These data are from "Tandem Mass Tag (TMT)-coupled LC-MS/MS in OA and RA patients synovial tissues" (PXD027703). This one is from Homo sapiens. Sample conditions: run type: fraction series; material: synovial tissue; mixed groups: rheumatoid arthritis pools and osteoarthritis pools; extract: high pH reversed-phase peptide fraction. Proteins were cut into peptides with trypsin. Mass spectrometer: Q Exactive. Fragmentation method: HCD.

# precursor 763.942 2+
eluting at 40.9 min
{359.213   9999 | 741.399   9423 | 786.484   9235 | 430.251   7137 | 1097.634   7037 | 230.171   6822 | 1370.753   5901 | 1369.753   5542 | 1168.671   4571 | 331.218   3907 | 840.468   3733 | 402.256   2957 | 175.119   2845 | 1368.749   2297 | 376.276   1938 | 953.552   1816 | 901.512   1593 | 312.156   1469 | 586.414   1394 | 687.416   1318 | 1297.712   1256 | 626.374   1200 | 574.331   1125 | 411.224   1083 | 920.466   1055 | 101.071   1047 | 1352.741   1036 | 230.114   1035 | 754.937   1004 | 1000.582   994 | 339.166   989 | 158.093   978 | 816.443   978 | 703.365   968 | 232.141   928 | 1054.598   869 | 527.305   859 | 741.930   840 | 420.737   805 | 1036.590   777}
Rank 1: (tmt)-EAPVDVLTQIGR (near certain)
Calculated monoisotopic mass: 1525.8667 Da | Backbone bonds with an ion: 10 of 11 | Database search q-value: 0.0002 | Organism: Homo sapiens | Order taken from the database: Q9-I10
Peak identities: 359.213 (b1), 741.399 (b5), 786.484 (y7), 430.251 (b2), 1097.634 (y10), 230.171 (tag ion), 1168.671 (y11), 331.218 (a1), 840.468 (b6), 402.256 (a2), 175.119 (y1), 953.552 (b7), 901.512 (y8), 312.156 (int. PVD), 687.416 (y6), 626.374 (b4), 574.331 (y5), 411.224 (int. PVDV), 101.071 (Q immonium), 230.114 (int. TQ), 754.937 (precursor-H2O++), 1000.582 (y9), 158.093 (y1-NH3), 232.141 (y2), 1054.598 (b8), 527.305 (b3), 1036.590 (b8-H2O)